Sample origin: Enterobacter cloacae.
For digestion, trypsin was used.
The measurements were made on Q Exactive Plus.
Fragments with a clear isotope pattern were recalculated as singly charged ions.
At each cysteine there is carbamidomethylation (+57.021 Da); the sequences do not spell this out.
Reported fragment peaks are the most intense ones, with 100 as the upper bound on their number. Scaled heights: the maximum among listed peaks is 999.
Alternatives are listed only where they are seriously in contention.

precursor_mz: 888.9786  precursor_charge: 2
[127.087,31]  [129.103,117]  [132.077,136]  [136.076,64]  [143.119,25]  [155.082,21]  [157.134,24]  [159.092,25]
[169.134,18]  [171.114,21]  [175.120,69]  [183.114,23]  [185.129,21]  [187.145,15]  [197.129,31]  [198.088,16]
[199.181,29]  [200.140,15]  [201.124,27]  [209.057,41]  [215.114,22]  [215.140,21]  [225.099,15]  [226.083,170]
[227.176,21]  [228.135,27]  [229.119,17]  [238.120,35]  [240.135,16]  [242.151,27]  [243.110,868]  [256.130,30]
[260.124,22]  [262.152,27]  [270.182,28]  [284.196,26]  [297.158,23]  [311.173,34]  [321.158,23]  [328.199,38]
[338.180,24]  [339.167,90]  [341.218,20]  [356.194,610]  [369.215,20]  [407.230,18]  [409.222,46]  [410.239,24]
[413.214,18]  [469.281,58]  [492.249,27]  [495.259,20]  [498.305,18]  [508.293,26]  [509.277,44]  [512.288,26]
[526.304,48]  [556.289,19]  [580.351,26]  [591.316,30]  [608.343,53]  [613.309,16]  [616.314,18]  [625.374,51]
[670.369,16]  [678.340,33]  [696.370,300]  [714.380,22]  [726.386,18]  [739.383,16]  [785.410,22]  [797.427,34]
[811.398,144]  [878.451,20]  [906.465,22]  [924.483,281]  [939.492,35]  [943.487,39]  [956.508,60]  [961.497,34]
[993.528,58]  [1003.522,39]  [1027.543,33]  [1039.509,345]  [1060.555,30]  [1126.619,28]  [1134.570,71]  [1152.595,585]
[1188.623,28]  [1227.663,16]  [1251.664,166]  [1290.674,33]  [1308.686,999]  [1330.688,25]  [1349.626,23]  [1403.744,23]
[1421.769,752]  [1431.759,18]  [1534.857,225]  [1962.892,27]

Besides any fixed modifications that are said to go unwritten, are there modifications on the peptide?
The answer is no.

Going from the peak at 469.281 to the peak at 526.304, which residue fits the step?
Between the peaks lies a gap of 57.023, matching glycine (G), for which the residue mass is 57.021.

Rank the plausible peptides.
NQIIGVLDIDSTVFSR - 0.99

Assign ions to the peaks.
y(12) (1308.686) | b(2) (243.110) | y(13) (1421.769) | b(3) (356.194) | y(10) (1152.595) | y(9) (1039.509) | y(6) (696.370) | y(8) (924.483) | y(14) (1534.857) | b(2)-17 (226.083) | y(11) (1251.664) | y(7) (811.398) | b(3)-17 (339.167) | y(1) (175.120) | b(4) (469.281) | b(6)-17 (608.343) | b(6) (625.374) | b(5) (526.304) | y(3) (409.222) | b(5)-17 (509.277) | a(3) (328.199) | y(12)-18 (1290.674) | int. II-28 (199.181) | int. IGV (270.182) | int. QI (242.151) | int. TV (201.124) | y(2) (262.152) | int. IIG (284.196) | y(4) (508.293) | int. IG-28 (143.119) | b(3)-18 (338.180) | int. TV-18 (183.114) | y(8)-18 (906.465) | a(2) (215.114) | int. IG (171.114) | int. II (227.176) | a(5) (498.305) | int. LD (229.119) | b(2)-18 (225.099)